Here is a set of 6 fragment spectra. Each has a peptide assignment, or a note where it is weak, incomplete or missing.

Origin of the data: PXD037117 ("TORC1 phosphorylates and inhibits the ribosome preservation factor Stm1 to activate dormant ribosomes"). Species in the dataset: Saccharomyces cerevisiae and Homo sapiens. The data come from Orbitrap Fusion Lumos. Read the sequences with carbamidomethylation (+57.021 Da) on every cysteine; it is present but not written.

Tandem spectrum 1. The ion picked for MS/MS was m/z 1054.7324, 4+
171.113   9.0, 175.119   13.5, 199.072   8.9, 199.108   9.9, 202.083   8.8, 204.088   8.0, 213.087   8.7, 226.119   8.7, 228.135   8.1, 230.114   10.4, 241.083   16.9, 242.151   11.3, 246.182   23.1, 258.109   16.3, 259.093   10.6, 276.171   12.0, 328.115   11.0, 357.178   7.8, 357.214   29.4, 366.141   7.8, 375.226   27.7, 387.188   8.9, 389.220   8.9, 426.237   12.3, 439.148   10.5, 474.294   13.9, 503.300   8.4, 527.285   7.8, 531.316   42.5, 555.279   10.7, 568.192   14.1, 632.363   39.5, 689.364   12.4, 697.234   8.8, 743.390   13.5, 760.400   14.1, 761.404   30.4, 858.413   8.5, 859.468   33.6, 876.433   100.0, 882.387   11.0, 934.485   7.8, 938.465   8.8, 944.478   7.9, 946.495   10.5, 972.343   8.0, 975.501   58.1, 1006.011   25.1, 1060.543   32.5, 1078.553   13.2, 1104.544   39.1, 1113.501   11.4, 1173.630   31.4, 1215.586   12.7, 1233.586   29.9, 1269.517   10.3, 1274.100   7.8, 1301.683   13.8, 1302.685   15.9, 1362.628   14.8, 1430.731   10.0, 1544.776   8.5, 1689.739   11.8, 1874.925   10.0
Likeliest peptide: FKVQGEAVSNIQENTQTPTVQEES(+79.97)EEEEVDETGVEVK (prob. 45%); alternatively FKVQGEAVSNIQENTQT(+79.97)PTVQEESEEEEVDETGVEVK (prob. 25%); alternatively FKVQGEAVSNIQENTQTPT(+79.97)VQEESEEEEVDETGVEVK (prob. 20%)
The peaks do not settle the modification site.
Peak annotations, assuming the first: 876.433 y8+, 975.501 y9+, 531.316 y5+, 632.363 y6+, 1104.544 y10+, 859.468 b8+, 1060.543 b10+, 1173.630 b11+, 761.404 y7+, 1233.586 y11+, 357.214 y3-H2O+, 246.182 y2+, 241.083 int EE-H2O, 258.109 int QE, 1302.685 b12+ iso1, 1362.628 y12+, 760.400 b7+, 474.294 y4+, 1301.683 b12+, 1215.586 y11-H2O+, 689.364 b6+, 426.237 int PTVQ, 276.171 b2+, 1689.739 y15-H3PO4+, 242.151 int IQ, 555.279 int PTVQE, 259.093 int EE, 946.495 b9+, 230.114 int TQ, 1874.925 b17+, 1430.731 b13+, 199.108 int TP, 171.113 int AV, 387.188 int EAVS, 202.083 int SN, 1544.776 b14+, 503.300 b4+, 228.135 int VQ, 357.178 int VQE

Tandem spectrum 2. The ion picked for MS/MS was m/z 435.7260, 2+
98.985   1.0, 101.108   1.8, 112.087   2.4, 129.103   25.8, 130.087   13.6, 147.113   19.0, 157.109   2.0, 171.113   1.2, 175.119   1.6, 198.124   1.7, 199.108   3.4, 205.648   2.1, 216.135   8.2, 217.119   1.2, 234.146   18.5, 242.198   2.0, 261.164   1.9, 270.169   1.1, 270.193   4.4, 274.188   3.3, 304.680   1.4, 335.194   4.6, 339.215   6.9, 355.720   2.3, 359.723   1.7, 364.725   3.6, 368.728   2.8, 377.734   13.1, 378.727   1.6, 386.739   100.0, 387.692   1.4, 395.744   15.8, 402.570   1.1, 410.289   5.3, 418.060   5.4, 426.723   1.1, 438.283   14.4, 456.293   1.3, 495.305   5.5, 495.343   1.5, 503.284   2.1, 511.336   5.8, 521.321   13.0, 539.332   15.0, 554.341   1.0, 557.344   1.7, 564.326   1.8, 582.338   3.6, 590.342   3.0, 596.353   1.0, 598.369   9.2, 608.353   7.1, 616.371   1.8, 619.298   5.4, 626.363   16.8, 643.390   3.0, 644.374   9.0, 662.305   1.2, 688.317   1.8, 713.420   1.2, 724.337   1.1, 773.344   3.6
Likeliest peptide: RIS(+79.97)VTSK (prob. 99%)
Peak annotations: 386.739 precursor-H3PO4++, 129.103 y1-H2O+, 147.113 y1+, 234.146 y2+, 626.363 b6-H3PO4+, 539.332 b5-H3PO4+, 438.283 b4-H3PO4+, 130.087 y1-NH3+, 216.135 y2-H2O+, 339.215 b3-H3PO4+, 619.298 b5-H2O+, 335.194 y3+, 270.193 b2+, 112.087 immonium R-NH3, 503.284 y5-H3PO4+, 242.198 a2+, 101.108 immonium K, 616.371 y6-H3PO4+, 217.119 y2-NH3+, 426.723 precursor-H2O++, 724.337 b6+, 270.169 b5-H3PO4++

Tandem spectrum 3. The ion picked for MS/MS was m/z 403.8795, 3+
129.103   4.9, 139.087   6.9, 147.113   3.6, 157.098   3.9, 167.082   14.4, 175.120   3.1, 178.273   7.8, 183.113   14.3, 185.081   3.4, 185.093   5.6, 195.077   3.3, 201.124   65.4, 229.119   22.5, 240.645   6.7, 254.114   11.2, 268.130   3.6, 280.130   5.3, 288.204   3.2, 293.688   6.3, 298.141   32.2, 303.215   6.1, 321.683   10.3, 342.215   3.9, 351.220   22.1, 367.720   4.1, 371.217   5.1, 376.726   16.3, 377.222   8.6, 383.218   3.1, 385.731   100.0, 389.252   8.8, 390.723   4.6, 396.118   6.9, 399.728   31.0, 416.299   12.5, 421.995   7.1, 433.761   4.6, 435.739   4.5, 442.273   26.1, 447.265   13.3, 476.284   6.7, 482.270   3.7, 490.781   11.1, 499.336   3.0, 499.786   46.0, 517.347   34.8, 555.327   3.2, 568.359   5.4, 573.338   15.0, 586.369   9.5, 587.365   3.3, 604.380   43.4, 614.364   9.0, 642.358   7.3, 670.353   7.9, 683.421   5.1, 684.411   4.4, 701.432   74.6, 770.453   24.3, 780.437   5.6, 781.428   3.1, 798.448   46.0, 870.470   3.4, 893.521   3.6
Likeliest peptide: IDIS(+79.97)PSTLRK (prob. 99%)
Peak annotations: 385.731 y7-H3PO4++, 701.432 y6+, 201.124 a2+, 499.786 y9-H3PO4++, 604.380 y5+, 517.347 y4+, 442.273 y8-H3PO4++, 770.453 y7-H3PO4+, 229.119 b2+, 351.220 y6++, 167.082 int PS-H2O, 416.299 y3+, 586.369 y5-H2O+, 396.118 int DIS(+79.97), 293.688 y5-H2O++, 303.215 y2+, 185.093 int PS, 683.421 y6-H2O+, 371.217 precursor-H3PO4+++, 129.103 y1-H2O+, 684.411 y6-NH3+, 157.098 int PS-CO, 147.113 y1+, 587.365 y5-H2O+ iso1, 555.327 int PSTLR, 499.336 y4-H2O+

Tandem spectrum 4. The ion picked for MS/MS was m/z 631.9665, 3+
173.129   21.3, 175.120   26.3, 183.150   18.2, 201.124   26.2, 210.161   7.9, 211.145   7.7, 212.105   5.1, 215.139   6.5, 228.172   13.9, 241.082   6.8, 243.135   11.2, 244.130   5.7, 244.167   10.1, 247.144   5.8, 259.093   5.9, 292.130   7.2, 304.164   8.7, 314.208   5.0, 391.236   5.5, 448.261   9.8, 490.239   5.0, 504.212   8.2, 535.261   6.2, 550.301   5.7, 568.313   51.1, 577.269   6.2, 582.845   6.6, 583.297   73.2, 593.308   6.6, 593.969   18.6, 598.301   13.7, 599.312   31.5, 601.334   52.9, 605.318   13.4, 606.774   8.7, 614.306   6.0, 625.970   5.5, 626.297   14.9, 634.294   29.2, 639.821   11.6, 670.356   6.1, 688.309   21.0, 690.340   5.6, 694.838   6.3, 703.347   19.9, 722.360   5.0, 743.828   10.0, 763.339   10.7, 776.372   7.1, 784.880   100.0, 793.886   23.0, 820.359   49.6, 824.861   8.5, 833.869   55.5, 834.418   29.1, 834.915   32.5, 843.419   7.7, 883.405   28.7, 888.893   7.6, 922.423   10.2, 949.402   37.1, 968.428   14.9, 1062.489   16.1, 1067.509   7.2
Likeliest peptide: KVYQYSNSRS(+79.97)PSLER (prob. 75%); alternatively KVYQYS(+79.97)NSRSPSLER (prob. 20%)
The peaks do not settle the modification site.
Peak annotations, assuming the first: 784.880 y13-H3PO4++, 833.869 y13++, 601.334 y5+, 834.915 y14-H3PO4++ iso1, 599.312 precursor-H3PO4+++, 834.418 y14-H3PO4++, 175.120 y1+, 201.124 int SL, 173.129 int SL-CO, 688.309 y11++, 703.347 y12-H3PO4++, 626.297 precursor-NH3+++, 228.172 b2+, 598.301 b10-H3PO4++, 243.135 int LE, 743.828 y12-NH3++, 606.774 y10++, 304.164 y2+, 824.861 y13-H2O++, 210.161 b2-H2O+, 211.145 b2-NH3+, 292.130 int YQ, 215.139 int LE-CO, 670.356 y6-H3PO4+, 244.130 y4-NH3++, 690.340 b12-H3PO4++, 625.970 precursor-H2O+++, 391.236 b3+

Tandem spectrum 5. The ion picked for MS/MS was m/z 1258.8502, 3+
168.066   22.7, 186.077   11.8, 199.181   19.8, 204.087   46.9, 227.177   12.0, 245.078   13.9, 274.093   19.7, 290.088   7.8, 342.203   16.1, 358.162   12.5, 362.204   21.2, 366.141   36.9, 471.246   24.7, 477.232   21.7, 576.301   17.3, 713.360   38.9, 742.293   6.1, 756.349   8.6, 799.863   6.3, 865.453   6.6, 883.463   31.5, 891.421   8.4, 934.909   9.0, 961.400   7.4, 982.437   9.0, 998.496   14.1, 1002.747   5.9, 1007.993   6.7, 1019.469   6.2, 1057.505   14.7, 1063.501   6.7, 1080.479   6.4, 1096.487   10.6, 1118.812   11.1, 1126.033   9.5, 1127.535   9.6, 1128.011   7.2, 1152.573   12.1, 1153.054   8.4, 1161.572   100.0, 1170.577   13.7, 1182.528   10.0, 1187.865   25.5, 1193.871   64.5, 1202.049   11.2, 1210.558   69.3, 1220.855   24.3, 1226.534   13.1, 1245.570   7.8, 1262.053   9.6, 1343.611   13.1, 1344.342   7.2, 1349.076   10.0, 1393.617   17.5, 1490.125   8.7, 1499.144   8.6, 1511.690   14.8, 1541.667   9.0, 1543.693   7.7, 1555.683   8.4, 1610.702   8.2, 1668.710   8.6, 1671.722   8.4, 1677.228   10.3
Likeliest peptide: ILDELDKDDSTHESLS(+79.97)QES(+79.97)ESEEDGIHVDSQK (prob. 80%); alternatively ILDELDKDDSTHESLS(+79.97)QESES(+79.97)EEDGIHVDSQK (prob. 10%); alternatively ILDELDKDDSTHES(+79.97)LSQES(+79.97)ESEEDGIHVDSQK (prob. 5%)
The peaks do not settle the modification site.
Peak annotations, assuming the first: 713.360 y6+, 883.463 y8+, 471.246 b4+, 477.232 y4+, 362.204 y3+, 199.181 a2+, 576.301 y5+, 342.203 b3+, 1511.690 b13+, 1057.505 b9+, 998.496 y9+, 1343.611 y12+, 358.162 int LDE, 227.177 b2+, 1127.535 y10+, 1541.667 y14-H3PO4+, 756.349 b13++, 865.453 y8-H2O+, 799.863 b14++, 1019.469 b18-H3PO4++

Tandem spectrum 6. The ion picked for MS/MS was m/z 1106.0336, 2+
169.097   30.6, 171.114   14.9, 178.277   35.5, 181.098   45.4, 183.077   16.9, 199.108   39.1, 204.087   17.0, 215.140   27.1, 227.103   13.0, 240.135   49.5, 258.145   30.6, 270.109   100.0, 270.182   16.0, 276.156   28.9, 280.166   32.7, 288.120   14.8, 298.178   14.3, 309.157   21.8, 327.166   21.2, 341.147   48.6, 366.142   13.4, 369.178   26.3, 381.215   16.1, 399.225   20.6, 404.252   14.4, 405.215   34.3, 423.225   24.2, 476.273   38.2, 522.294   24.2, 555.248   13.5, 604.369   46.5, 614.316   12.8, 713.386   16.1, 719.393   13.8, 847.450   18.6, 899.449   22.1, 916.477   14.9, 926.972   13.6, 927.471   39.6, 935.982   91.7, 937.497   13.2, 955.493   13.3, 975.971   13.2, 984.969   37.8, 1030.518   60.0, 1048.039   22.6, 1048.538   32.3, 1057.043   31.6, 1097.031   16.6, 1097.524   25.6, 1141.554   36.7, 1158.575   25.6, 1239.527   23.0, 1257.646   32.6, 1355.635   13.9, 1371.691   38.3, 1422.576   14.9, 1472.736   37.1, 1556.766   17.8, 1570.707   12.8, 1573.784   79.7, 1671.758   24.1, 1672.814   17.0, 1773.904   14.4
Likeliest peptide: ELPTVTTNVQNS(+79.97)QDKSIEK (prob. 99%)
Peak annotations: 935.982 y17-H3PO4++, 1573.784 y14-H3PO4+, 1030.518 y9-H3PO4+, 604.369 y5+, 181.098 int PT-H2O, 199.108 int PT, 1371.691 y12-H3PO4+, 476.273 y4+, 984.969 y17++, 1472.736 y13-H3PO4+, 280.166 int PTV-H2O, 1257.646 y11-H3PO4+, 1057.043 precursor-H3PO4++, 258.145 y2-H2O+, 276.156 y2+, 215.140 a2+, 1097.524 precursor-NH3++, 1158.575 y10-H3PO4+, 522.294 b5-H2O+, 423.225 b4-H2O+, 1671.758 y14+, 1239.527 y10-NH3+, 399.225 int PTVT, 847.450 y7+, 1097.031 precursor-H2O++, 171.114 int PT-CO, 916.477 y8-H3PO4+, 1773.904 y16-H3PO4+, 298.178 int PTV, 1355.635 y11+, 719.393 y6+, 975.971 y17-H2O++, 937.497 b9-H2O+, 1570.707 y13+, 614.316 int PTVTTN